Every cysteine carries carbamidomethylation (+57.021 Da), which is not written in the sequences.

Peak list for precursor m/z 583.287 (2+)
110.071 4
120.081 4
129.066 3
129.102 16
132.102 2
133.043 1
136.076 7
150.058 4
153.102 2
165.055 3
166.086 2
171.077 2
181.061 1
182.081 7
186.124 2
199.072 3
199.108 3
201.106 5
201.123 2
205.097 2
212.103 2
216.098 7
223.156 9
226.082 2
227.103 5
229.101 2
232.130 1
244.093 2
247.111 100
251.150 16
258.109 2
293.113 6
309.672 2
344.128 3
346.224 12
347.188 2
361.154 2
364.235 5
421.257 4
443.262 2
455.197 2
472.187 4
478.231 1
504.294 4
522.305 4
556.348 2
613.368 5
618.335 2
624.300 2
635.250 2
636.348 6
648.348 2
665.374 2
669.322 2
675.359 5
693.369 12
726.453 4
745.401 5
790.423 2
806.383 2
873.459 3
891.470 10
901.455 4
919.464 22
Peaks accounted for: y1 +M (150.058), y2 +P (247.111), b2 +HL (251.150), b3 +L (364.235), b4 +G (421.257), b5 +T (522.305), b6 +N (636.348), b7 +G (693.369), b7++ (347.188), b8 +P (790.423), b9 +E (919.464), y2-H2O (229.101), y4-H2O (455.197), b3-H2O (346.224), b5-H2O (504.294), b6-H2O (618.335), b6-H2O++ (309.672), b7-H2O (675.359), b9-H2O (901.455), a2 (223.156), a7 (665.374), a9 (891.470), int(PE-CO) (199.108), int(TN) (216.098), int(PE) (227.103), imm. H (110.071)
What it could be:
1. HLLGTNGPEPM	near certain
Formula: C50H80N14O16S
Calculated monoisotopic mass: 1164.5597 Da
Intensity explained: 68%
Bond coverage: 9 of 10
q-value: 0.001
Protein match: Mitochondrial import receptor subunit tomm-70 (tomm-70, Q02335)
Location: 511-521
Organism: Caenorhabditis elegans
Observed mass: 1164.559 Da
Cleavage: one end was not made by the enzyme
Residues whose order the peaks leave open: H1-L2

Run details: Source species: Caenorhabditis elegans. The sample: strain: syp-4::ha(ie29); gfp::cosa-1(meIs8); genotype: HA-tagged SYP-4, GFP-tagged COSA-1; material: meiotic nuclei from germline; time: young adult (48 hours after L1); medium: peptone-enriched nematode growth medium with E. coli OP50; treatment: bait: anti-HA antibody (SYP-4::HA); extract: anti-HA immunoprecipitation, in-gel digestion. The proteins underwent chymotrypsin digestion.